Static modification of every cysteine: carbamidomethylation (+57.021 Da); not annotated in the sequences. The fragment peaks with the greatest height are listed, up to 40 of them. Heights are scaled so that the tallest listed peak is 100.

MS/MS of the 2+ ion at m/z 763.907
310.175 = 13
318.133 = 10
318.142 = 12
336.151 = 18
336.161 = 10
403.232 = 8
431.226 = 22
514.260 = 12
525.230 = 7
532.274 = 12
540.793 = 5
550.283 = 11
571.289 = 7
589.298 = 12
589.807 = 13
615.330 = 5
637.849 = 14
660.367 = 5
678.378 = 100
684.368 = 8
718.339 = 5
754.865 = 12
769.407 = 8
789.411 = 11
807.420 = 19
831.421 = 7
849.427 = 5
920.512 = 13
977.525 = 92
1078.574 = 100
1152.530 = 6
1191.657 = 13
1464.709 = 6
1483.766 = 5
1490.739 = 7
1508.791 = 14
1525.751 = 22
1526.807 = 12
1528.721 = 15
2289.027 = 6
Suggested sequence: SFTITGLEPGTIYK
Estimated confidence: 0.99
Molecular formula: C71H111N15O22; Calculated mass: 1525.8028 Da; Share of listed intensity explained: 72%; Backbone bonds with an ion: 7 of 13; Protein match: Fibronectin (fn1a, A0A8C9XY41); Protein positions: 1903-1916; Precursor neutral mass: 1525.799 Da; Stretches of unproven order: S1-T3, P9-I12, Y13-K14
Marked peaks:
* 310.175 = y2
* 318.142 = b3-H2O
* 336.151 = b3
* 431.226 = b4-H2O
* 532.274 = b5-H2O
* 550.283 = b5
* 589.298 = b6-H2O
* 637.849 = y12-H2O(2+)
* 660.367 = y6-H2O
* 678.378 = y6
* 789.411 = y7-H2O
* 807.420 = y7
* 831.421 = b8-H2O
* 849.427 = b8
* 920.512 = y8
* 977.525 = y9
* 1078.574 = y10
* 1191.657 = y11
* 1526.807 = prec

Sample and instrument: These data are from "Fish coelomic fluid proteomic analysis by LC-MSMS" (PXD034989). For digestion, trypsin was used. Acquisition was done on timsTOF Pro.